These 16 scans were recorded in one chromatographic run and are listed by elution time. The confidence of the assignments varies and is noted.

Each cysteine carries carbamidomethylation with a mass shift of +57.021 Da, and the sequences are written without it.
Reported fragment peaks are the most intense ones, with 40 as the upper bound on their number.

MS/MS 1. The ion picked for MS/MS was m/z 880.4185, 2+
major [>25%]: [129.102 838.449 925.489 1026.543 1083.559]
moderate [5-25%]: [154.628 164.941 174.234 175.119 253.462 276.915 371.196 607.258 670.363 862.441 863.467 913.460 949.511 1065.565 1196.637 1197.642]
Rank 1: GDSTDSLGTSPAQAAAGPR with an M+1 precursor, highly likely, 90%
Explained intensity: 68%; Bond coverage: 7 of 18; Organism: Nematostella vectensis; Precursor neutral mass: 1758.822 Da (M+1 peak)
Peak assignments: y1 = 175.119, y7 = 670.363, y9 = 838.449, y10 = 925.489, y11 = 1026.543, y12 = 1083.559, y13 = 1196.637, y12-H2O = 1065.565, y13 isotope = 1197.642

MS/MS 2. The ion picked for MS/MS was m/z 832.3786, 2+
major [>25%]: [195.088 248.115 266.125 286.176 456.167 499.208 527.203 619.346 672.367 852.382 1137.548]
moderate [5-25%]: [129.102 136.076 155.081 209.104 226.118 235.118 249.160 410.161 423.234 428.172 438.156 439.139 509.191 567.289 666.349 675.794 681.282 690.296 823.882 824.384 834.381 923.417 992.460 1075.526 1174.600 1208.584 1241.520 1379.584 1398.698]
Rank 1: CGTHAPGWMVGSHPGL, highly likely, 90%
Mass error: +1.9 ppm; Explained intensity: 56%; Bond coverage: 7 of 15; Precursor neutral mass: 1662.743 Da
Peak assignments: y3 = 286.176, y4 = 423.234, y6 = 567.289, y7 = 666.349, y11 = 1137.548, y12 = 1208.584, b4 = 456.167, b5 = 527.203, b7 = 681.282, b12 = 1241.520, b4-H2O = 438.156, b5-H2O = 509.191, a4 = 428.172, a5 = 499.208, int. PG = 155.081, int. HA = 209.104, int. APG = 226.118, int. HP = 235.118

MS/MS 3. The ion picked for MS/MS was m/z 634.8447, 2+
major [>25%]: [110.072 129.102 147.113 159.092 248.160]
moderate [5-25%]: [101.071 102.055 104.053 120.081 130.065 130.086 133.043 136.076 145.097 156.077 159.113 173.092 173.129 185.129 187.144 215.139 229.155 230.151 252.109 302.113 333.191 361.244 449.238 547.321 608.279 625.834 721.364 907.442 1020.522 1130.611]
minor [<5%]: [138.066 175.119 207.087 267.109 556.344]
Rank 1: HNENLLWITK with an M+1 precursor, almost certain, 99%
Explained intensity: 71%; Bond coverage: 7 of 9; Organism: Nematostella vectensis; Precursor neutral mass: 1267.675 Da (M+1 peak)
Peak assignments: y1 = 147.113, y2 = 248.160, y3 = 361.244, y4 = 547.321, y9 = 1130.611, b2 = 252.109, b5 = 608.279, b6 = 721.364, b7 = 907.442, b8 = 1020.522, y1-H2O = 129.102, y1-NH3 = 130.086, y2-H2O = 230.151, prec-NH3^2 = 625.834, int. IT-CO = 187.144, int. IT = 215.139, imm(E) = 102.055, imm(H) = 110.072, imm(W) = 159.092

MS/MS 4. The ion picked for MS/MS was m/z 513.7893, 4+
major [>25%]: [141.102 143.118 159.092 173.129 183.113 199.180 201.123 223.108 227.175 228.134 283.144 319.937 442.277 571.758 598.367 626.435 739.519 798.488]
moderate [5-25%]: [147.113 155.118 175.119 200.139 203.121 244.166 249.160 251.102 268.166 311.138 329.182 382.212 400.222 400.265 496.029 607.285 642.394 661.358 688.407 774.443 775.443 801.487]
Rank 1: APETQKWDGEAVLLLRPK with an M+1 precursor, highly likely, 90%
Explained intensity: 30%; Bond coverage: 7 of 17; Organism: Nematostella vectensis; Precursor neutral mass: 2051.128 Da (M+1 peak)
Peak assignments: y1 = 147.113, y2 = 244.166, y3 = 400.265, y5 = 626.435, y6 = 739.519, b10^2 = 571.758, b11^2 = 607.285, a2 = 141.102, imm(W) = 159.092

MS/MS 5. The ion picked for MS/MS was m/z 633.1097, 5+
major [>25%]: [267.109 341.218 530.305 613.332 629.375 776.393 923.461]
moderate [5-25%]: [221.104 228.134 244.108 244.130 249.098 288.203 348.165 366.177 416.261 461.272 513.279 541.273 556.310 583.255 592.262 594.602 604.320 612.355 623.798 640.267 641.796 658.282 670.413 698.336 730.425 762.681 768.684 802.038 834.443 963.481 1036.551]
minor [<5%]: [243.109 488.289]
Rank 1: EHVYEPQYHVIYDDGDKGWVTVNQLR with an M+1 precursor, highly likely, 90%
Explained intensity: 56%; Bond coverage: 11 of 25; Organism: Nematostella vectensis; Precursor neutral mass: 3160.512 Da (M+1 peak)
Peak assignments: y2 = 288.203, y3 = 416.261, y4 = 530.305, y5 = 629.375, y6 = 730.425, b2 = 267.109, b3 = 366.177, b5 = 658.282, b9^2 = 592.262, b10^2 = 641.796, b11^2 = 698.336, y4-NH3 = 513.279, b2-H2O = 249.098, b3-H2O = 348.165, b5-H2O = 640.267, b9-H2O^2 = 583.255, int. NQ = 243.109, int. GW = 244.108, int. DK = 244.130

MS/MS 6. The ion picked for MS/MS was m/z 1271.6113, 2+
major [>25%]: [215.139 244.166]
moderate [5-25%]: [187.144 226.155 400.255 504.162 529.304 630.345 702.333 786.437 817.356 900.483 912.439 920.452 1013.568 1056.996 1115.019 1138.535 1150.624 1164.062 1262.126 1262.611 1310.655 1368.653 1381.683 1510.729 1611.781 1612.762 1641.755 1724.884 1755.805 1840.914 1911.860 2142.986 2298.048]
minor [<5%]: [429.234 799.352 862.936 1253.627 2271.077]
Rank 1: TLVDSADDLTEACHLNGVTEGVPK with an M+1 precursor, almost certain, 99%
Explained intensity: 88%; Bond coverage: 16 of 23; Organism: Nematostella vectensis; Precursor neutral mass: 2541.208 Da (M+1 peak)
Peak assignments: y2 = 244.166, y4 = 400.255, y5 = 529.304, y6 = 630.345, y8 = 786.437, y9 = 900.483, y10 = 1013.568, y11 = 1150.624, y12 = 1310.655, y13 = 1381.683, y14 = 1510.729, y15 = 1611.781, y16 = 1724.884, y16^2 = 862.936, y17^2 = 920.452, y20^2 = 1056.996, y22^2 = 1164.062, b2 = 215.139, b4 = 429.234, b7 = 702.333, b8 = 817.356, b15 = 1641.755, b16 = 1755.805, b18 = 1911.860, b22 = 2298.048, y2-H2O = 226.155, b8-H2O = 799.352, b9-H2O = 912.439, a2 = 187.144, prec-NH3^2 = 1262.611

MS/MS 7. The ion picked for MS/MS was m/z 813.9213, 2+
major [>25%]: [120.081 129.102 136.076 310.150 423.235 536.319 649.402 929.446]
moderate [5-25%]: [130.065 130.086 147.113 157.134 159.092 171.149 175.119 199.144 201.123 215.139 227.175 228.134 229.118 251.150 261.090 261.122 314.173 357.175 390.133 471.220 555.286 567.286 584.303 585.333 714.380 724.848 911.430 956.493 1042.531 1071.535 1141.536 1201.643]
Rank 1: LNENLLPPGEWTSR with an M+1 precursor, highly likely, 90%
Explained intensity: 28%; Bond coverage: 6 of 13; Organism: Nematostella vectensis; Precursor neutral mass: 1625.828 Da (M+1 peak)
Peak assignments: y1 = 175.119, y8 = 929.446, y9 = 1042.531, b2 = 228.134, b3 = 357.175, b4 = 471.220, b5 = 584.303, y8-H2O = 911.430, imm(W) = 159.092

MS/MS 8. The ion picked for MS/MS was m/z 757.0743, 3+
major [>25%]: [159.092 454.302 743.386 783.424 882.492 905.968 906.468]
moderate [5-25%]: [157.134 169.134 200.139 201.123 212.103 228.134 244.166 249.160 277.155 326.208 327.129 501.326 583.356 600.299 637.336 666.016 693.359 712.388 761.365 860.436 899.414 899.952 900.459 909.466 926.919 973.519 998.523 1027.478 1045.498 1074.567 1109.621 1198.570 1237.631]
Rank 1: EKEVNPNFSINLVAEEPPIK with an M+2 precursor, highly likely, 90%
Explained intensity: 37%; Bond coverage: 7 of 19; Organism: Nematostella vectensis; Precursor neutral mass: 2268.201 Da (M+2 peak)
Peak assignments: y4 = 454.302, y6 = 712.388, y7 = 783.424, y8 = 882.492, y10 = 1109.621, b5 = 600.299, b9 = 1045.498, b12^2 = 693.359, b9-H2O = 1027.478

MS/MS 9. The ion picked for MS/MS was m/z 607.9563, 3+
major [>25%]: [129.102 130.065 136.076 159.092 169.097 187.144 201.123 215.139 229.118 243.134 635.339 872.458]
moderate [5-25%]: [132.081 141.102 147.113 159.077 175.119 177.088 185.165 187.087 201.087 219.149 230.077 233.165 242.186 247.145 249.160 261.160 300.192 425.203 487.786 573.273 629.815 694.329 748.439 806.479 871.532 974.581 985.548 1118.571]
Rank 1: KKTEDDDLAELEAWAS with an M+1 precursor, more likely than not, 80%
Precursor neutral mass: 1820.847 Da (M+1 peak)
Peak assignments: y2 = 177.088, b2^2 = 129.102, b10^2 = 573.273, b11^2 = 629.815, b12^2 = 694.329, y2-H2O = 159.077, imm(W) = 159.092

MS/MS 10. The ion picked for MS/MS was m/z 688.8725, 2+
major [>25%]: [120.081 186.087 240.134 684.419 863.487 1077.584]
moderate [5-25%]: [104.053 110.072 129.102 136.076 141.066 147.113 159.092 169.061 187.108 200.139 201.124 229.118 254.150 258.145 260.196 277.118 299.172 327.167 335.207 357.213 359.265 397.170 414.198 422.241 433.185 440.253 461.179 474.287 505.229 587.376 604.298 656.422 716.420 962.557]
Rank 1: ANIDVFELDVIK with an M+1 precursor, highly likely, 90%
Explained intensity: 59%; Bond coverage: 10 of 11; Organism: Nematostella vectensis; Precursor neutral mass: 1375.730 Da (M+1 peak)
Peak assignments: y1 = 147.113, y2 = 260.196, y3 = 359.265, y4 = 474.287, y5 = 587.376, y6 = 716.420, y7 = 863.487, y8 = 962.557, y9 = 1077.584, b2 = 186.087, b3 = 299.172, b4 = 414.198, y1-H2O = 129.102, b2-NH3 = 169.061, b4-NH3 = 397.170, int. ID-CO = 201.124, int. ID = 229.118, int. FE = 277.118, int. FELD = 505.229, imm(F) = 120.081

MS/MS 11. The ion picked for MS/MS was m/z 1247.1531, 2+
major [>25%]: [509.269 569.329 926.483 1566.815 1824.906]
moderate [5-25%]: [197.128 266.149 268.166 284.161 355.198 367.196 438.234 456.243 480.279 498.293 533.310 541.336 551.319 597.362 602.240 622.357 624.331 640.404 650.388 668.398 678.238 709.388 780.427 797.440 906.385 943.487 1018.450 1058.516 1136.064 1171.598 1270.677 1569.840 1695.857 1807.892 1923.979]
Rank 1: APVSTLVEEPAQVIDYASIYQAK with an M+1 precursor, almost certain, 99%
Explained intensity: 83%; Bond coverage: 15 of 22; Organism: Nematostella vectensis; Precursor neutral mass: 2492.292 Da (M+1 peak)
Peak assignments: y4 = 509.269, y5 = 622.357, y6 = 709.388, y7 = 780.427, y8 = 943.487, y9 = 1058.516, y10 = 1171.598, y11 = 1270.677, y14 = 1566.815, y15 = 1695.857, y16 = 1824.906, y17 = 1923.979, b3 = 268.166, b4 = 355.198, b5 = 456.243, b6 = 569.329, b7 = 668.398, b8 = 797.440, b9 = 926.483, b5-H2O = 438.234, b6-H2O = 551.319, b7-H2O = 650.388, a6 = 541.336, a7 = 640.404, int. PV = 197.128, int. PVS-H2O = 266.149, int. PVS = 284.161, int. PVSTL = 498.293, int. PVSTLV = 597.362, int. PAQVID = 624.331

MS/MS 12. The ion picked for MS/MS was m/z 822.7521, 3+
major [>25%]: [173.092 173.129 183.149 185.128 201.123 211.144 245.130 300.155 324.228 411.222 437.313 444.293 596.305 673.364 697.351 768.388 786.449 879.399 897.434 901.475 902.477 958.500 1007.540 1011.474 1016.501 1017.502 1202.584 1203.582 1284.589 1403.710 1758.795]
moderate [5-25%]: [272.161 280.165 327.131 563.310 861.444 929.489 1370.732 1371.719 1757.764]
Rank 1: TAVPLILPDNFSWNEATGQYTK with an M+1 precursor, highly likely, 90%
Explained intensity: 35%; Bond coverage: 10 of 21; Organism: Nematostella vectensis; Precursor neutral mass: 2465.234 Da (M+1 peak)
Peak assignments: y3 = 411.222, y5 = 596.305, y6 = 697.351, y7 = 768.388, y8 = 897.434, y9 = 1011.474, y11 = 1284.589, y15 = 1757.764, y15^2 = 879.399, b2 = 173.092, b3 = 272.161, int. PLI = 324.228, int. PDN = 327.131, int. PLIL = 437.313

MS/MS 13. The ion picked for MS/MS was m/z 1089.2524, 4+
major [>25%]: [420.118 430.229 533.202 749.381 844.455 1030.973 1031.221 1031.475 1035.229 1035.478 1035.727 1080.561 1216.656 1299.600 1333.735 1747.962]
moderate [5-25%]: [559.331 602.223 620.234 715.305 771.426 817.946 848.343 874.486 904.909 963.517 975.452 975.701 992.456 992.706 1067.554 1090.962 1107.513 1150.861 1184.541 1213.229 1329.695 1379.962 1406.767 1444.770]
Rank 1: DVPGSPYSVMVEAAEAVNAVGKPCDCCLPGRFDEDDLRR with an M+2 precursor, about even, 55% or DVPGSPYSVMVEAAEAVN[Deamidated]AVGKPCDCCLPGRFDEDDLRR with an M+1 precursor, less likely, 5%
Precursor neutral mass: 4352.980 Da (M+2 peak)
Peak assignments for the leading candidate: y4 = 559.331, y14^2 = 904.909, y17^2 = 1090.962, y30^3 = 1150.861, y34^3 = 1299.600, y37^3 = 1379.962, y37^4 = 1035.229, y37^4 isotope = 1035.478, y37^4 2nd isotope = 1035.727

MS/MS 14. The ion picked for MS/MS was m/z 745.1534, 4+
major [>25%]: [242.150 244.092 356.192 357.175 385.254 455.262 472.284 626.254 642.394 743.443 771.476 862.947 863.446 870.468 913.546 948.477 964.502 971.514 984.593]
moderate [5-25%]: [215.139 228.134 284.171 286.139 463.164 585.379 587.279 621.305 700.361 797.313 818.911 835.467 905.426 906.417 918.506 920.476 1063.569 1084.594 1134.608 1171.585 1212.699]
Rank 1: QDWNVGDIMVIKDHINLAGLTGLSPLR with an M+2 precursor, more likely than not, 75% or QDWNVGDIMVIKDHIN[Deamidated]LAGLTGLSPLR with an M+1 precursor, less likely, 10%
Organism: Nematostella vectensis; Precursor neutral mass: 2976.584 Da (M+2 peak)
Peak assignments for the leading candidate: y3 = 385.254, y4 = 472.284, y5 = 585.379, y6 = 642.394, y7 = 743.443, y9 = 913.546, y10 = 984.593, b2 = 244.092, b12^2 = 700.361, y4-NH3 = 455.262, y4-NH3^2 = 228.134, b5-NH3 = 626.254, b7-H2O = 797.313, int. LT = 215.139, int. LAG = 242.150, int. GDI = 286.139, int. NLAG = 356.192

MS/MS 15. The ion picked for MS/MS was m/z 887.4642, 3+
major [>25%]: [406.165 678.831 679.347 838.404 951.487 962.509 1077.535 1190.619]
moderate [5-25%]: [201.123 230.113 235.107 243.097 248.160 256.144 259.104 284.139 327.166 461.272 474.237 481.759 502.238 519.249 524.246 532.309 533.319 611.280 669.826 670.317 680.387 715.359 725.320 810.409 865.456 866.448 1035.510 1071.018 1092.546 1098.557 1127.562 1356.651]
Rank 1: DISAHSNIIFSNGLLDPWFAGGVTK with an M+1 precursor, highly likely, 90%
Explained intensity: 75%; Bond coverage: 14 of 24; Organism: Nematostella vectensis; Precursor neutral mass: 2659.371 Da (M+1 peak)
Peak assignments: y2 = 248.160, y5 = 461.272, y6 = 532.309, y8 = 865.456, y9 = 962.509, y9^2 = 481.759, y10 = 1077.535, y11 = 1190.619, b5 = 524.246, b6 = 611.280, b7 = 725.320, b8 = 838.404, b9 = 951.487, b10 = 1098.557, b13 = 1356.651, b13^2 = 678.831, b13-H2O^2 = 669.826, b13-NH3^2 = 670.317, a2 = 201.123, a8 = 810.409, int. FS = 235.107, int. PW-CO = 256.144, int. SNG = 259.104, int. PW = 284.139

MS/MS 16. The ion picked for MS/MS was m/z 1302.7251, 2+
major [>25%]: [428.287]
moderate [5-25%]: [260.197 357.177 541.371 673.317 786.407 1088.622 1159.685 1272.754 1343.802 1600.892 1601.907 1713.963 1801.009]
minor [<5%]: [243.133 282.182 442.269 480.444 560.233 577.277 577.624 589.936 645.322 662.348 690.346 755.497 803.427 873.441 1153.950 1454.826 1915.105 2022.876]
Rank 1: IENIGYLSIEQALADFATLIPALK with an M+1 precursor, almost certain, 99%
Explained intensity: 83%; Bond coverage: 13 of 23; Precursor neutral mass: 2603.436 Da (M+1 peak)
Peak assignments: y2 = 260.197, y4 = 428.287, y5 = 541.371, y7 = 755.497, y10 = 1088.622, y12 = 1272.754, y13 = 1343.802, y15 = 1600.892, y16 = 1713.963, y17 = 1801.009, b2 = 243.133, b3 = 357.177, b6 = 690.346, b7 = 803.427, y14-NH3 = 1454.826, b6-NH3 = 673.317, b7-NH3 = 786.407, b8-NH3 = 873.441, a6 = 662.348, int. IPA = 282.182, y15 isotope = 1601.907

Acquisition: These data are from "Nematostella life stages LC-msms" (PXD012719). The sample comes from Nematostella vectensis. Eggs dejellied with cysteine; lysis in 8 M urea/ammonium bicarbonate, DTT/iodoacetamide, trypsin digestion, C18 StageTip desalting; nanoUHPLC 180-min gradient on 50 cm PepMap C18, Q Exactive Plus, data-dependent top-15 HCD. Digested with trypsin. Fragmentation mode: HCD.